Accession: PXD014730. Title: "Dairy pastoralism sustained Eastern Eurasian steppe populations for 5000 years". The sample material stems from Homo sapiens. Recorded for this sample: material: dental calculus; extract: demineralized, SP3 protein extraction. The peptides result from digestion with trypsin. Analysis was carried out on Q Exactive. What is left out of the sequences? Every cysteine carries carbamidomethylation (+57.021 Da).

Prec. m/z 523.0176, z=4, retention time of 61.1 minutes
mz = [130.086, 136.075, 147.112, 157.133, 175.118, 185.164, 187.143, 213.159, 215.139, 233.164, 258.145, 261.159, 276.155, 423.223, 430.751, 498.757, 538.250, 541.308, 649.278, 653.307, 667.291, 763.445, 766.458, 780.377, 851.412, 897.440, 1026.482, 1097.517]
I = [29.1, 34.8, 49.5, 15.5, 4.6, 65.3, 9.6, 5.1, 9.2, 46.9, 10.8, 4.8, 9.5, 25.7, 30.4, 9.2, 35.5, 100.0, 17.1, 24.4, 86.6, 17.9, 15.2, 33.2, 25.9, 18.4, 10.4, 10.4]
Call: LVGRDPKN[Deamidated]N[Deamidated]LEALEDFEK [0.90]
Elemental formula: C91H145N23O33
Precursor mass error: +1.8 ppm
Cleavages seen: 11 of 17
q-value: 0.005
Source protein: Lipocalin-1 (LCN1, P31025)
Position in protein: 133-150
Taxon: Homo sapiens
Precursor neutral mass: 2088.041 Da
Ions assigned: y1-NH3 (130.086), y1 (147.112), a2 (185.164), b2 (213.159), y2-H2O (258.145), y2 (276.155), y3 (423.223), b9²⁺ (498.757), y4 (538.250), b5 (541.308), y5-H2O (649.278), y5 (667.291), b7 (766.458), y6 (780.377), y7 (851.412)